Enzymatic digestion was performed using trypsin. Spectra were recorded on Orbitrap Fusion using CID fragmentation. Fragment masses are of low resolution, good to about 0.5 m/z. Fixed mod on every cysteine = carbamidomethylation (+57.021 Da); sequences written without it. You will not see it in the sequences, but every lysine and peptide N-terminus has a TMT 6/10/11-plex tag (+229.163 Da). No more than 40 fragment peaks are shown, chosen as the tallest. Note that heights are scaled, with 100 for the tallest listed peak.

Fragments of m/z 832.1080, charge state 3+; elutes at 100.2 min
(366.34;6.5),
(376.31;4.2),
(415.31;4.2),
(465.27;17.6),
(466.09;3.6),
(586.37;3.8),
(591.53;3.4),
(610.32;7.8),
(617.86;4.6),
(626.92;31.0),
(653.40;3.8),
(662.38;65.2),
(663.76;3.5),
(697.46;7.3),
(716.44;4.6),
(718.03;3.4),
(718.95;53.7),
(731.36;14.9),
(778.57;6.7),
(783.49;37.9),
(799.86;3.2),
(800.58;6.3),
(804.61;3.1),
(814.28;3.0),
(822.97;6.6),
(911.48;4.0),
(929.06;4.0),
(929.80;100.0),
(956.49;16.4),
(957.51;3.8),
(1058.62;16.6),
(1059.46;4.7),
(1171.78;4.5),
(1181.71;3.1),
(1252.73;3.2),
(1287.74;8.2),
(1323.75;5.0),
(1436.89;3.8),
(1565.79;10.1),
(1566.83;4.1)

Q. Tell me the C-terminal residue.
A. K, lysine.

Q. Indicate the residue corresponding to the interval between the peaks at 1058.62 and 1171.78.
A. The gap is 113.16, which matches leucine or isoleucine (L/I), residue mass 113.08.

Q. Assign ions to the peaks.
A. {"y4++": 366.34, "y1": 376.31, "b2": 415.31, "y6++": 465.27, "y8++": 586.37, "b9++": 591.53, "b10-H2O++": 617.86, "b10++": 626.92, "b11-H2O++": 653.40, "b11++": 662.38, "b12++": 718.95, "y4": 731.36, "b13++": 783.49, "b14-H2O++": 822.97, "y6-H2O": 911.48, "y6": 929.80, "b7": 956.49, "b7 iso1": 957.51, "y7": 1058.62, "y7 iso1": 1059.46, "y8": 1171.78, "b9": 1181.71, "b10": 1252.73, "b11": 1323.75, "b12": 1436.89, "b13": 1565.79, "b13 iso1": 1566.83}

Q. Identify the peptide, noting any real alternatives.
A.
1. NAPSLDEPQAALEPTPEEK | firm, 99%

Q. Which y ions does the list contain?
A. y1, y4, y6, y7 and y8.

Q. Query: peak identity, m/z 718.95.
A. The signal at m/z 718.95 is annotated b12++: the first 12 residues (NAPSLDEPQAAL), charge 2+.

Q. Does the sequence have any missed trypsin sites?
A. Missed cleavages: none.

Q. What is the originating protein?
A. cAMP-specific phosphodiesterase (PAPYR_2944, A0ABQ8UTM4), residues 347 to 365.